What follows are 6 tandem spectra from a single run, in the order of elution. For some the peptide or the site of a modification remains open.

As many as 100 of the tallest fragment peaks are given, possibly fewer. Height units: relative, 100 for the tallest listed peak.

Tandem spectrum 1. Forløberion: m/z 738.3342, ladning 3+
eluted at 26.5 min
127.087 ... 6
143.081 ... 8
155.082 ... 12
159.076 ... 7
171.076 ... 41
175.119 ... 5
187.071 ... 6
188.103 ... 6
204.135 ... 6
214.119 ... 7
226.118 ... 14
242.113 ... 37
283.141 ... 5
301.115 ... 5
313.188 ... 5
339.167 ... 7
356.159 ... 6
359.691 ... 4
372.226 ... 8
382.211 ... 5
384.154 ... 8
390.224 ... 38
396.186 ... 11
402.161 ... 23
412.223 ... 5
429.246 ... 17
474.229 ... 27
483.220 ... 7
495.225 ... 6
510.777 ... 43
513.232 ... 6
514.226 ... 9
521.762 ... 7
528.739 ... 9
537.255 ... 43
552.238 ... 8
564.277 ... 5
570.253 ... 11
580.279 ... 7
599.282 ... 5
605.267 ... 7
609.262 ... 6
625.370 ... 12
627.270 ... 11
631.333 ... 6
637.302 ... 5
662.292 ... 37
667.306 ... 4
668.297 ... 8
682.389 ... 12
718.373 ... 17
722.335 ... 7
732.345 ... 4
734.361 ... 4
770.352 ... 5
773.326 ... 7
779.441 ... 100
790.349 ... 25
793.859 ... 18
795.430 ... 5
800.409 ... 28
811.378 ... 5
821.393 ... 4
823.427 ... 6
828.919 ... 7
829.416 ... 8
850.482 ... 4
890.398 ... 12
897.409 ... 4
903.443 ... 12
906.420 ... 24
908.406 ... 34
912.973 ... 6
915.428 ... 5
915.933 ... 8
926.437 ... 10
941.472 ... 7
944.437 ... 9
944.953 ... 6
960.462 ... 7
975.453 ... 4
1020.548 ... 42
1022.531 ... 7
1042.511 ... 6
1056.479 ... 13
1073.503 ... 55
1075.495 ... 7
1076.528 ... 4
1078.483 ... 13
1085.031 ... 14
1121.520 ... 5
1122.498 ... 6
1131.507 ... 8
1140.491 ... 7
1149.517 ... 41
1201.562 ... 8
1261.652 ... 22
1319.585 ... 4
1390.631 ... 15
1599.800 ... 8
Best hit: GDTGAPGAP[Oxidation]GSQGAP[Oxidation]GLQGMP[Oxidation]GER
Assignment confidence: favoured
Ion assignments: 175.119: y1, 226.118: internal-GAP, 242.113: internal-GAP[Oxidation], 283.141: internal-GAPG, 339.167: internal-PGAP[Oxidation], 384.154: b5-18, 396.186: internal-PGAP[Oxidation]G, 402.161: b5, 474.229: y4, 483.220: internal-PGAP[Oxidation]GS, 514.226: internal-P[Oxidation]GSQGA, 528.739: y10-17(2+), 537.255: y10(2+), 599.282: a8, 605.267: y5, 609.262: b8-18, 627.270: b8, 662.292: y6, 773.326: y7-17, 790.349: y7, 793.859: y16(2+), 897.409: y19-18(2+), 903.443: y8, 906.420: y19(2+), 960.462: y9, 1056.479: y10-17, 1073.503: y10, 1078.483: y23(2+), 1140.491: b14, 1201.562: y12

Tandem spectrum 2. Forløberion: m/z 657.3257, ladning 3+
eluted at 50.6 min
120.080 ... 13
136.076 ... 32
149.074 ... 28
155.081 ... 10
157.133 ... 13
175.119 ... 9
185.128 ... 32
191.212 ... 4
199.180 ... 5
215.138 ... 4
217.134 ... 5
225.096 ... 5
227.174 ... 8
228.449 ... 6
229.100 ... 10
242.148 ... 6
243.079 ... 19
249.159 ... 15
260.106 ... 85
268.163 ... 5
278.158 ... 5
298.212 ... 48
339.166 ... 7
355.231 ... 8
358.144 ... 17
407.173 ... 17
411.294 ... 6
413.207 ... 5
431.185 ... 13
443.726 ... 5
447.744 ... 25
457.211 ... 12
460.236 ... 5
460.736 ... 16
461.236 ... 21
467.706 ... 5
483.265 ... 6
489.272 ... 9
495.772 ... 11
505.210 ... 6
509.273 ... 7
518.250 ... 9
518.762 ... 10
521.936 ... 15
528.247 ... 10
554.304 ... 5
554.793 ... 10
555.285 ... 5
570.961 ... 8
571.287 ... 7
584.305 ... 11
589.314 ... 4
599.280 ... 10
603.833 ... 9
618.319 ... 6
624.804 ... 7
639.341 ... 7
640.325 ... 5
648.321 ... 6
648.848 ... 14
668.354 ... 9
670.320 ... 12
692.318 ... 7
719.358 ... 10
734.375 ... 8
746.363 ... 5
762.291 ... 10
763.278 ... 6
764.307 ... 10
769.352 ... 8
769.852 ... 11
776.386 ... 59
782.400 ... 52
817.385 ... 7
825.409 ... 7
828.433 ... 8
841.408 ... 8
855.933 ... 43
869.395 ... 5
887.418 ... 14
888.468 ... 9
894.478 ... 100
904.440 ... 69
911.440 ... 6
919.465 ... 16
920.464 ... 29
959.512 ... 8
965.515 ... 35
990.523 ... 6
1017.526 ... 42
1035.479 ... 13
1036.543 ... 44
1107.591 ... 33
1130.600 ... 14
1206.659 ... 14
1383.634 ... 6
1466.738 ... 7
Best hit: MQFPMEVAAAPGRP[Oxidation]GPP[Oxidation]GK
Assignment confidence: uncertain
Runners-up: MQFPMEVAAAPGRPGP[Oxidation]P[Oxidation]GK, outside chance
The fragments leave the site open.
Ion assignments, assuming the first: 120.080: immonium F, 242.148: internal-VAA, 243.079: b2-17, 260.106: b2, 358.144: internal-PME, 407.173: b3, 447.744: y9(2+), 457.211: internal-PMEV, 483.265: y10(2+), 505.210: internal-FPME, 521.936: y16(3+), 528.247: internal-PMEVA, 554.304: y12(2+), 570.961: y17(3+), 584.305: y6, 603.833: y13(2+), 668.354: y14(2+), 764.307: b6, 782.400: y16(2+), 855.933: y17(2+), 894.478: y9, 911.440: y18-17(2+), 965.515: y10, 1036.543: y11, 1107.591: y12, 1206.659: y13, 1466.738: y15

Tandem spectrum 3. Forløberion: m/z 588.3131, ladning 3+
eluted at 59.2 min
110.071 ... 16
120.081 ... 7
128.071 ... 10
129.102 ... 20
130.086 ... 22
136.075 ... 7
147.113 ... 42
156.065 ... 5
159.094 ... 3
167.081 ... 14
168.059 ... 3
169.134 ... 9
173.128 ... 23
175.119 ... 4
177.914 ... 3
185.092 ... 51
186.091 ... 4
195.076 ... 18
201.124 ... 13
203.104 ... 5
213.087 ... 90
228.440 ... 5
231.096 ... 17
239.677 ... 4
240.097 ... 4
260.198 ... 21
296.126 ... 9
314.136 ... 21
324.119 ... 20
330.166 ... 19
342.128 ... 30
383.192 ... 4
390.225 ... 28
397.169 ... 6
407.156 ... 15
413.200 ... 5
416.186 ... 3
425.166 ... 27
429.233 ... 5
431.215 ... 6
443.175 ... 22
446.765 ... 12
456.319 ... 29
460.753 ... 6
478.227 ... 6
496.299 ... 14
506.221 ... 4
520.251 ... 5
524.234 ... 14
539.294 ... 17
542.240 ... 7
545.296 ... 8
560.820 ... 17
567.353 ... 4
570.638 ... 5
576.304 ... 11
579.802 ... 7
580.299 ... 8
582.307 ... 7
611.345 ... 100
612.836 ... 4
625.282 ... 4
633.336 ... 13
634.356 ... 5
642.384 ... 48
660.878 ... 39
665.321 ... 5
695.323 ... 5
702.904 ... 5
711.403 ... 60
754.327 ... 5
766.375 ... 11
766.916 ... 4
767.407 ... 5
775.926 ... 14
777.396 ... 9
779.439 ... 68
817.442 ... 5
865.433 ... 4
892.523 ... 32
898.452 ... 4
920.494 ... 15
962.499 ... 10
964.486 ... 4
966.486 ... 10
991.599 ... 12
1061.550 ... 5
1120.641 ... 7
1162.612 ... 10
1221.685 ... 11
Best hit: [Delta:H(2)C(2)]-EGETVTEVIHGEPVIK
Assignment confidence: favoured
Ion assignments: 110.071: immonium H, 128.071: a1, 129.102: y1-18, 130.086: y1-17, 147.113: y1, 156.065: b1, 173.128: internal-TV-28, 185.092: a2, 195.076: b2-18, 201.124: internal-TV, 203.104: internal-ET-28, 213.087: b2, 231.096: internal-ET, 260.198: y2, 314.136: a3, 324.119: b3-18, 330.166: internal-ETV, 342.128: b3, 383.192: internal-GEPV, 390.225: y7(2+), 425.166: b4-18, 429.233: internal-VTEV, 431.215: internal-ETVT, 443.175: b4, 446.765: y8(2+), 456.319: y4, 496.299: y9(2+), 524.234: b5-18, 542.240: b5, 560.820: y10(2+), 567.353: y5-18, 582.307: precursor-18(3+), 611.345: y11(2+), 625.282: b6-18, 642.384: y6, 660.878: y12(2+), 711.403: y13(2+), 754.327: b7-18, 766.916: y14-18(2+), 767.407: y14-17(2+), 775.926: y14(2+), 779.439: y7, 892.523: y8, 966.486: b9-18, 991.599: y9, 1120.641: y10, 1221.685: y11

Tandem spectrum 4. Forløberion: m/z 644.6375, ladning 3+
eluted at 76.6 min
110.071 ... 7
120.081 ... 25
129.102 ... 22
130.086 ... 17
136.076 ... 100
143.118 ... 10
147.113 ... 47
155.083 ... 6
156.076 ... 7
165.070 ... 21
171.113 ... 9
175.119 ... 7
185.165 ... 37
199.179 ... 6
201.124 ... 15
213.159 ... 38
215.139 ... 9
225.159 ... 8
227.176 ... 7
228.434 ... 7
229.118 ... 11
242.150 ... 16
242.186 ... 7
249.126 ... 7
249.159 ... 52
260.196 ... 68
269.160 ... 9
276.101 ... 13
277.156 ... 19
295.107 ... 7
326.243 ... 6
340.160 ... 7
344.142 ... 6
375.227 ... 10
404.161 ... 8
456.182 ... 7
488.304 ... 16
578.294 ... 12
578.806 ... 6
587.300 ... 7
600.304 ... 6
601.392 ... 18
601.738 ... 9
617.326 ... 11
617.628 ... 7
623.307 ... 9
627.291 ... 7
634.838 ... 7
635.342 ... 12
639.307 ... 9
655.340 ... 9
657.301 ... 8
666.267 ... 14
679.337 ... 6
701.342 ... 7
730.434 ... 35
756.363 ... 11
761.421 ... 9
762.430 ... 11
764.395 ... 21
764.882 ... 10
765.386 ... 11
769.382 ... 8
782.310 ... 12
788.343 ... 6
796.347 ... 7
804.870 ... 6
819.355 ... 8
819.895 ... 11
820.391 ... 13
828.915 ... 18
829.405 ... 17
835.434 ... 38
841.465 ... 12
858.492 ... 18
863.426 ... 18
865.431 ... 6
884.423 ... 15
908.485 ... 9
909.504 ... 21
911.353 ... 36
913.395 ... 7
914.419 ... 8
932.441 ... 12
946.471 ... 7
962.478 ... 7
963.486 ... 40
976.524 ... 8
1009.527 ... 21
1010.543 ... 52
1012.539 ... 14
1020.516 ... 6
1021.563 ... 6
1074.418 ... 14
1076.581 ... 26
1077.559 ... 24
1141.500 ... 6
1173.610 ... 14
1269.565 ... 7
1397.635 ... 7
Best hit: M[Oxidation]QQQLDEYQELLDIK and a sodium ion in place of a proton (+21.982 Da), position not fixed by the fragments
Assignment confidence: probable
Ion assignments: 129.102: y1-18, 130.086: y1-17, 136.076: immonium Y, 147.113: y1, 242.186: y2-18, 260.196: y2, 276.101: b2, 340.160: b3-64, 375.227: y3, 404.161: b3, 488.304: y4, 601.392: y5, 623.307: precursor-64(3+), 627.291: b5-18, 730.434: y6, 756.363: y12-17(2+), 764.882: y12(2+), 765.386: y12(2+) isotope, 782.310: b6, 819.895: y13-18(2+), 820.391: y13-17(2+), 828.915: y13(2+), 841.465: y7-17, 858.492: y7, 884.423: y14-17(2+), 911.353: b7, 1021.563: y8, 1074.418: b8

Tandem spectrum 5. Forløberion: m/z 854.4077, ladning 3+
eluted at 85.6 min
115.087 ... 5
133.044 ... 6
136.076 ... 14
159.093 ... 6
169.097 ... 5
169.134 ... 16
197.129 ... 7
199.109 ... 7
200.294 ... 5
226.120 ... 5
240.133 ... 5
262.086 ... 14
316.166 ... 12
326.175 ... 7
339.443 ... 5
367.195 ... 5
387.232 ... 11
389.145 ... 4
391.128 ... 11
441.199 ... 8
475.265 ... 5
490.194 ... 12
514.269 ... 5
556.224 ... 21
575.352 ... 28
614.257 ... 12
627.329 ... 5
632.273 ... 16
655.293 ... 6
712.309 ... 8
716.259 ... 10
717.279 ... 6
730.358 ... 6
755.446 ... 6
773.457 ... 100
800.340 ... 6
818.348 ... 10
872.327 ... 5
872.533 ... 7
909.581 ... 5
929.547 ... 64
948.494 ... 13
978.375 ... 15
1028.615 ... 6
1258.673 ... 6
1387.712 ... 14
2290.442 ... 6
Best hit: TC[Carbamidomethyl]EVAAWC[Carbamidomethyl]PVEN[Deamidated]DVGVPTPAFLK
Assignment confidence: probable
Error: +1.4 ppm; Share of listed intensity explained: 79%; Order not shown by the fragments: T1-C2, P9-V10, N12-D13, P17-T18, P19-K23
Ion assignments: 133.044: immonium C(cam), 159.093: immonium W, 169.097: internal-PA, 169.134: internal-PV-28, 197.129: internal-PV, 199.109: internal-PT, 262.086: b2, 316.166: internal-PAF, 367.195: internal-PTPA, 387.232: y7(2+), 391.128: b3, 441.199: internal-PVEN[Deamidated], 490.194: b4, 514.269: internal-PTPAF, 556.224: internal-PVEN[Deamidated]D, 575.352: y5, 614.257: b6-18, 632.273: b6, 655.293: internal-PVEN[Deamidated]DV, 755.446: y7-18, 773.457: y7, 800.340: b7-18, 818.348: b7, 872.533: y8, 929.547: y9, 978.375: b8, 1028.615: y10, 1258.673: y12, 1387.712: y13

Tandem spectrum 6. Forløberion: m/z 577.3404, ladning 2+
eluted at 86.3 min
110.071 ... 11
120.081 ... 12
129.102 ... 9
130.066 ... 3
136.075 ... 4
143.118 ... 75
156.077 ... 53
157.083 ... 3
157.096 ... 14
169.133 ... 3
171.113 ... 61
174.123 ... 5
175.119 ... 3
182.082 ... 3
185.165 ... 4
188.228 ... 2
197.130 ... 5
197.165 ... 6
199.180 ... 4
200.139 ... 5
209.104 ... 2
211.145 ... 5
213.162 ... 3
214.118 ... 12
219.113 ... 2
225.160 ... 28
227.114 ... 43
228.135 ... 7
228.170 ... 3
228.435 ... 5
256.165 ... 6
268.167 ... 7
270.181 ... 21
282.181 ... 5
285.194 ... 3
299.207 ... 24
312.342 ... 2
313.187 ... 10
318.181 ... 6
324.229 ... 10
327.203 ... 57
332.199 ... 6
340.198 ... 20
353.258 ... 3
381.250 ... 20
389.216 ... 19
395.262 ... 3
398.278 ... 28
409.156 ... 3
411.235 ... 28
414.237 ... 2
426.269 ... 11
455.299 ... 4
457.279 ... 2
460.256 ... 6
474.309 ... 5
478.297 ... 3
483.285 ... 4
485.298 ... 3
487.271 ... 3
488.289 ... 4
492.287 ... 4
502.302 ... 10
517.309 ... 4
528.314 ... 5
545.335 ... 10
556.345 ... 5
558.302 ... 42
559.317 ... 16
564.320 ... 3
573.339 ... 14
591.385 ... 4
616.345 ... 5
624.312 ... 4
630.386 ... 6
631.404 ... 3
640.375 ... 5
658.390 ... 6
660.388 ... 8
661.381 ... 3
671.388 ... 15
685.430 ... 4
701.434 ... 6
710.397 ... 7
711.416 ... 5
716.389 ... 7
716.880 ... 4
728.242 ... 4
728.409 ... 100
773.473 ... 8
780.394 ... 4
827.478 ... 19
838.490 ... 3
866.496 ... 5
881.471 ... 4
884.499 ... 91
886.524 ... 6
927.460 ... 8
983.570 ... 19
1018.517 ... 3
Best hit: GLVGVGLFALAH
Assignment confidence: secure
Error: +0.6 ppm; Share of listed intensity explained: 69%; Termini: one end was not made by the enzyme; Order not shown by the fragments: G1-L2
Ion assignments: 110.071: immonium H, 120.081: immonium F, 129.102: internal-VG-28, 143.118: a2, 156.077: y1, 157.096: internal-VG, 171.113: b2, 185.165: internal-LV-28, 209.104: y2-18, 213.162: internal-LV, 214.118: internal-GVG, 219.113: internal-FA, 227.114: y2, 256.165: internal-VGV, 270.181: b3, 299.207: a4, 313.187: internal-VGVG, 318.181: internal-GLF, 327.203: b4, 332.199: internal-LFA, 340.198: y3, 389.216: internal-GLFA, 398.278: a5, 411.235: y4, 426.269: b5, 492.287: y10(2+), 558.302: y5, 671.388: y6, 728.409: y7, 827.478: y8, 884.499: y9, 983.570: y10

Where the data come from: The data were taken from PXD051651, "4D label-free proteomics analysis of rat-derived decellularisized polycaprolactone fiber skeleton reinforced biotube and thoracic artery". The sample originates from Rattus norvegicus. Experimental condition: material: decellularized polycaprolactone fiber reinforced biotube. The peptides come from proteins digested with trypsin. The spectra come from Orbitrap Fusion, and fragmentation was by HCD.